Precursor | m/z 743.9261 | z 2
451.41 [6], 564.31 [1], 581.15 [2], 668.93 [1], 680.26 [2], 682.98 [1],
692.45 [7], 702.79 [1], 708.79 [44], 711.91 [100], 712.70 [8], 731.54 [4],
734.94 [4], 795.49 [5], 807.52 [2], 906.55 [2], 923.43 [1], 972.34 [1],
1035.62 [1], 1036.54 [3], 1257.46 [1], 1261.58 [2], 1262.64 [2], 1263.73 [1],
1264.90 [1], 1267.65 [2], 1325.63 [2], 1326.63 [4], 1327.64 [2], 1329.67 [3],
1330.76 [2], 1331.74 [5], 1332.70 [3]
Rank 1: [+304.2071]-M[+15.9949]EVDQLK[+304.2071] (fairly high)
Modifications: a TMTpro tag on the N-terminus, oxidation on M1 and a TMTpro tag on K7; Elemental formula: C52[13C]14H113N11[15N]4O20S; Monoisotopic mass: 1485.8358 Da; Precursor mass error: +1.2 ppm; Bonds covered: 5 of 6; Protein: Guanine nucleotide-binding protein G(T) subunit gamma-T1 (Gngt1, Q61012); Protein's organism: Mus musculus; Residues the ladder does not order: M1-E2
Ions assigned: y1 = 451.41, y3 = 692.45, precursor-H2O 2+ = 734.94, b4 = 795.49, y4 = 807.52, y5 = 906.55, b5 = 923.43, b6 = 1036.54

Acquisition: Sampled organism(s): Mus musculus. Half retinas extracted in methanol:acetonitrile:water, protein pellets resolubilized, reduced, alkylated, trypsin digested, C18 cleaned, TMTpro 16-plex labelled with pooled carrier; nanoLC 180 min on Orbitrap Eclipse with FAIMS, SPS MS3 real-time search, positive mode. Sample conditions: material: retina; mixed conditions: nine mouse strains at 4, 12 and 18 months, both sexes, plus pooled carrier channel. Enzymatic digestion was performed using trypsin. Instrument and fragmentation method: Orbitrap Eclipse, CID. MS2 resolution: low (0.5 m/z tolerance).